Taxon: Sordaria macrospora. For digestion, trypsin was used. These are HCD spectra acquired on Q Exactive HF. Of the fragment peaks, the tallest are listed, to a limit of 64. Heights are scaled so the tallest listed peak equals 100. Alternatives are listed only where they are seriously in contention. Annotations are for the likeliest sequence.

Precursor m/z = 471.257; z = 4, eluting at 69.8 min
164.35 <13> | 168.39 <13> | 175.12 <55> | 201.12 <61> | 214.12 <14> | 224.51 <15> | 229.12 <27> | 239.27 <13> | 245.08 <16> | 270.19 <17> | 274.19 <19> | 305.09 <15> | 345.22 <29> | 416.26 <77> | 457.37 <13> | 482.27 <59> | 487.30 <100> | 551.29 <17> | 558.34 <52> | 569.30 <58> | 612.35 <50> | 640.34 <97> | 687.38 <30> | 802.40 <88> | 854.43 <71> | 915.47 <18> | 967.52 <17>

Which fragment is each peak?
175.12 → y1
274.19 → y2
345.22 → y3
416.26 → y4
487.30 → y5
558.34 → y6
687.38 → y7
802.40 → y8
270.19 → b2
482.27 → b4
569.30 → b5
640.34 → b6
854.43 → b8
967.52 → b9
551.29 → b5-H2O
612.35 → a6
201.12 → DL-CO internal
214.12 → AAA internal
229.12 → DL internal
245.08 → DE internal

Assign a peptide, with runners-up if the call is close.
RLPDSAVDLIDEAAAAVR
Reliability: near certain